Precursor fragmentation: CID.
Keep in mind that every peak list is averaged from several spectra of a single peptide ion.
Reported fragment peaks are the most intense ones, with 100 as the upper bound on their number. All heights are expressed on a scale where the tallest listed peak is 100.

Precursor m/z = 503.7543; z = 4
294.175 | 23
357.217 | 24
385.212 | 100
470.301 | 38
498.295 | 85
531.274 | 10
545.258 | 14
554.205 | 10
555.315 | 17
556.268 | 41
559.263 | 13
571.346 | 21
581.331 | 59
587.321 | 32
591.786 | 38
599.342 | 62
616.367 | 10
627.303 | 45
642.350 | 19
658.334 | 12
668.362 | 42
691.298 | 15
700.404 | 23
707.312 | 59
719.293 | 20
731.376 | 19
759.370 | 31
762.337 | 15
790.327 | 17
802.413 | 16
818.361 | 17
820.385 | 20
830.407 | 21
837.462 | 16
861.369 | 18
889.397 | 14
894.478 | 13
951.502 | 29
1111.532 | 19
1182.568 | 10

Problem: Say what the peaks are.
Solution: 294.175 = y2 +FK; 587.321 = y5 +GHV; 700.404 = y6 +L; 837.462 = y7 +H; 894.478 = y8 +G; 951.502 = y9 +G; 1111.532 = y10 +C[+57.0215]; 556.268 = y10(2+); 1182.568 = y11 +A; 591.786 = y11(2+); 627.303 = y12(2+) +A; 707.312 = y13(2+) +C[+57.0215]; 385.212 = b3 +RVE; 498.295 = b4 +I; 599.342 = b5 +T; 759.370 = b6 +C[+57.0215]; 830.407 = b7 +A; 581.331 = b5-H2O; 357.217 = a3; 470.301 = a4; 571.346 = a5; 731.376 = a6; 802.413 = a7

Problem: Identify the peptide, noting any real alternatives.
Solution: RVEITC[+57.0215]AAC[+57.0215]GGHLGHVFK
Confidence in the match: 99%

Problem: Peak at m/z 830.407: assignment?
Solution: m/z 830.407 = b7; the first 7 residues (RVEITCA), charge 1+.

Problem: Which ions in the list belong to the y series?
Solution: y2, y5, y6, y7, y8, y9, y10, y11, y12 and y13.